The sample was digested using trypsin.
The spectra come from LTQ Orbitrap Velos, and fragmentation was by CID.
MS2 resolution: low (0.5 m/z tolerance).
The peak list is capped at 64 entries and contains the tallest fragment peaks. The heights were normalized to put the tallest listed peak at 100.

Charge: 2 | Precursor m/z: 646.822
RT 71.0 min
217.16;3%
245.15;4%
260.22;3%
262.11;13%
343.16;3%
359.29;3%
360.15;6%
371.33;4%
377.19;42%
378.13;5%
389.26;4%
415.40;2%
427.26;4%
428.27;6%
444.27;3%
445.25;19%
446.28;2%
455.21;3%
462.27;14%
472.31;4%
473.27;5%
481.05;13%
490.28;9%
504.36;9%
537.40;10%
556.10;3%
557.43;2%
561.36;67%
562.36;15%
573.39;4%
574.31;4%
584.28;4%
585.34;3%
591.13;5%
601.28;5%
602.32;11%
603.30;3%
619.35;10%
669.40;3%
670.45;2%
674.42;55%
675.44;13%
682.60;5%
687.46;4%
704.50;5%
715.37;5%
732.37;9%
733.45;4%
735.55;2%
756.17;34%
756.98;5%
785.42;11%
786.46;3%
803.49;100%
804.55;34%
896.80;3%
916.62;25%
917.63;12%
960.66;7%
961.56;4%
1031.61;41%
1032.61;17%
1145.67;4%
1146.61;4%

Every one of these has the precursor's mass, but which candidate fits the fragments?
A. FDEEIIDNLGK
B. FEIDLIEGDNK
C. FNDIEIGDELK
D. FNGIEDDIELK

FNDIEIGDELK, candidate C. Tally of matched b and y ions: 3 for A, 7 for B, 16 for C and 9 for D.

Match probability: 0.99
Explained peaks: [(245.15, "b2-NH3"), (260.22, "y2"), (262.11, "b2"), (359.29, "b3-H2O"), (360.15, "b3-NH3"), (371.33, "y3-H2O"), (377.19, "b3"), (378.13, "b3 isotope"), (389.26, "y3"), (462.27, "a4"), (472.31, "b4-H2O"), (473.27, "b4-NH3"), (490.28, "b4"), (504.36, "y4"), (561.36, "y5"), (562.36, "y5 isotope"), (573.39, "y10 2+"), (601.28, "b5-H2O"), (602.32, "b5-NH3"), (603.30, "b5-NH3 isotope"), (619.35, "b5"), (674.42, "y6"), (675.44, "y6 isotope"), (715.37, "b6-NH3"), (732.37, "b6"), (733.45, "b6 isotope"), (785.42, "y7-H2O"), (803.49, "y7"), (804.55, "y7 isotope"), (916.62, "y8"), (917.63, "y8 isotope"), (1031.61, "y9"), (1032.61, "y9 isotope"), (1145.67, "y10"), (1146.61, "b10")]